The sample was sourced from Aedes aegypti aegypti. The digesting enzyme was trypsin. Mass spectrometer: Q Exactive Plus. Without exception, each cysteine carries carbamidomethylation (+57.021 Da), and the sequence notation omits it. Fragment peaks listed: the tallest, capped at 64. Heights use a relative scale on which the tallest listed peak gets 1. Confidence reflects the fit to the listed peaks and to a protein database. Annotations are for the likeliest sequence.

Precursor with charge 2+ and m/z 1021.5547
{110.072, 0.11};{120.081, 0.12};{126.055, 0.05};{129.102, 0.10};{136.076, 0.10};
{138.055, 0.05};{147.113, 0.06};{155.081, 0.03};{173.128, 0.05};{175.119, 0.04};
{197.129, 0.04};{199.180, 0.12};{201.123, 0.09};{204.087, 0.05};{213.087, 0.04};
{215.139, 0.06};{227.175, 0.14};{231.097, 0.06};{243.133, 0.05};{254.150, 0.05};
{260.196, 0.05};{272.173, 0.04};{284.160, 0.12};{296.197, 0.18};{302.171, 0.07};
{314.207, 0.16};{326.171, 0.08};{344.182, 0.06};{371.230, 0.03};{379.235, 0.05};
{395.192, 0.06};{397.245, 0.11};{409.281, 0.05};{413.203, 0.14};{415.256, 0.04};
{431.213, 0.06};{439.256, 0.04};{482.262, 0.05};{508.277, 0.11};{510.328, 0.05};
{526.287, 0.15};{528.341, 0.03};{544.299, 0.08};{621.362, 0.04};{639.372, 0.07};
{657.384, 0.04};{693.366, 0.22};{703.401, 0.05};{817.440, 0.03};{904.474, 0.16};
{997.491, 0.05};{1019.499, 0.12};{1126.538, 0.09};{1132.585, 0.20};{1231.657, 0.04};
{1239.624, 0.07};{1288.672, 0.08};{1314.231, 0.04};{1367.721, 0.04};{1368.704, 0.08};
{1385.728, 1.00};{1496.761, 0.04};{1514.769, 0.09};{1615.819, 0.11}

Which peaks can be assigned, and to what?
147.113 is y1 | 260.196 is y2 | 703.401 is y6 | 817.440 is y7 | 904.474 is y8 | 1019.499 is y9 | 1132.585 is y10 | 1231.657 is y11 | 1288.672 is y12 | 1385.728 is y13 | 693.366 is y13 2+ | 1514.769 is y14 | 1615.819 is y15 | 227.175 is b2 | 314.207 is b3 | 528.341 is b5 | 657.384 is b6 | 129.102 is y1-H2O | 371.230 is y3-H2O | 1367.721 is y13-H2O | 1368.704 is y13-NH3 | 1496.761 is y14-H2O | 296.197 is b3-H2O | 409.281 is b4-H2O | 510.328 is b5-H2O | 639.372 is b6-H2O | 199.180 is a2 | 155.081 is internal-PG | 173.128 is internal-LS-CO | 197.129 is internal-LT-H2O | 201.123 is internal-LS | 213.087 is internal-TE-H2O | 215.139 is internal-LT | 231.097 is internal-TE | 243.133 is internal-LE | 254.150 is internal-PGV | 284.160 is internal-SLT-H2O | 302.171 is internal-SLT | 326.171 is internal-LTE-H2O | 344.182 is internal-LTE | 415.256 is internal-LSLT | 431.213 is internal-SLTE | 482.262 is internal-PGVLD

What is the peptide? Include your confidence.
  LLSLTEPGVLDSNSNLEIK | secure